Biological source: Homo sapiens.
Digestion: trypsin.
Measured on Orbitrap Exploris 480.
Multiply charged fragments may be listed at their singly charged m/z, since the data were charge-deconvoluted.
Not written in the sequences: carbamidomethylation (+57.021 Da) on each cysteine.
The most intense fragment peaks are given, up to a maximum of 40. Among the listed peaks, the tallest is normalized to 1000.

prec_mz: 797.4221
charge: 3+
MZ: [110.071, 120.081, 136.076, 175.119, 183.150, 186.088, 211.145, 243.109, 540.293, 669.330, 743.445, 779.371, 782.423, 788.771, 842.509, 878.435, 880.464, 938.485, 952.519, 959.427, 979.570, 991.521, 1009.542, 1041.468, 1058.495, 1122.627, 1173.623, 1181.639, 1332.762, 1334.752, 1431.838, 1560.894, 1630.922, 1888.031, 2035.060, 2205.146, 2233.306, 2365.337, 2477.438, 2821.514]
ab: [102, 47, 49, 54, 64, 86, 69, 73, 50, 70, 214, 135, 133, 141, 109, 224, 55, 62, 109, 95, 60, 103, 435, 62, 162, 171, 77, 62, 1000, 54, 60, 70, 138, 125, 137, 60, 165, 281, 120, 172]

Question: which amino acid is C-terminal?
Arginine (R).

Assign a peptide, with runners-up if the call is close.
NAGLM[Oxidation]QEAGAVPLLGGLLEHLDR
P(correct): 0.99
Lower-ranked matches: none

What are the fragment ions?
* 110.071 = Imm-H
* 175.119 = y1
* 183.150 = internal PL-CO
* 186.088 = b2
* 211.145 = internal PL
* 243.109 = b3
* 540.293 = y4
* 669.330 = y5
* 782.423 = y6
* 952.519 = y8
* 959.427 = b10
* 1009.542 = y9
* 1041.468 = b11-NH3
* 1058.495 = b11
* 1122.627 = y10
* 1332.762 = y12
* 1431.838 = y13
* 1630.922 = y16
* 1888.031 = y18
* 2035.060 = y19

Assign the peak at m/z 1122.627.
Peak m/z 1122.627 -> y10: the last 10 residues (LGGLLEHLDR), charge 1+.

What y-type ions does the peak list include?
y1, y4, y5, y6, y8, y9, y10, y12, y13, y16, y18 and y19.

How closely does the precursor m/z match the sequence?
The theoretical m/z is 797.4214, which gives an error of +0.9 ppm.

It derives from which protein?
E3 ubiquitin-protein ligase HERC2 (HERC2, O95714), residues 1148 to 1170.